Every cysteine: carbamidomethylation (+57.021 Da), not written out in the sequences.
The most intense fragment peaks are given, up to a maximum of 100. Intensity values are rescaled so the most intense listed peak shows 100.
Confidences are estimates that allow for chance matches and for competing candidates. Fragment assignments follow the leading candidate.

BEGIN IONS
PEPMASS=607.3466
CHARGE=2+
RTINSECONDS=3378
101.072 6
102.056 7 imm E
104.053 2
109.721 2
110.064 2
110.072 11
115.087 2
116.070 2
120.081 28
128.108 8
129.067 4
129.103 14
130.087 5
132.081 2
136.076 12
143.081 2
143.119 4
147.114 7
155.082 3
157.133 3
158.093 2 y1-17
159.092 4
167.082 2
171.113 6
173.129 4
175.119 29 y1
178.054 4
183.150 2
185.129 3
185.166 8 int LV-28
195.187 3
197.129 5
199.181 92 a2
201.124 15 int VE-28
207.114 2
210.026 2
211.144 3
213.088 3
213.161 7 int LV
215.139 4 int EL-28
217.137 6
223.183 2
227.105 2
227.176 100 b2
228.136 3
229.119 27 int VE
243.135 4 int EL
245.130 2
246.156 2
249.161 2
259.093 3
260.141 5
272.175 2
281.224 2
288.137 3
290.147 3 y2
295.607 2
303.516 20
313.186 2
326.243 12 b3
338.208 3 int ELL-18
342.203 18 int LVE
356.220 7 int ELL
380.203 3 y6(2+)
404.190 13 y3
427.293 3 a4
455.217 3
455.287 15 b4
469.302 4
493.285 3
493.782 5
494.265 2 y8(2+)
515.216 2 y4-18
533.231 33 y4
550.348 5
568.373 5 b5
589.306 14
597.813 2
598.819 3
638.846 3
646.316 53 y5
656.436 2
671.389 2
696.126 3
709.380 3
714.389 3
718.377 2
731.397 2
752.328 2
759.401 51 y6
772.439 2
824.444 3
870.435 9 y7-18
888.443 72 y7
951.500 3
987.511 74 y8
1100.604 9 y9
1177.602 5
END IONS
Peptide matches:
1. LLVELLENDR, probability 99%
Formula: C53H92N14O18; Calculated mass: 1212.6714 Da; Matched intensity: 70%; Protein: VOC family protein (KB449_26550, A0ABT6TNV5); Protein positions: 142-151; Order taken from the database: none

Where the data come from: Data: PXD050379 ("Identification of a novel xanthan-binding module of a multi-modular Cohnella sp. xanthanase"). Source species: Cohnella sp. Enzyme: trypsin. Run on Q Exactive HF, fragmented with HCD.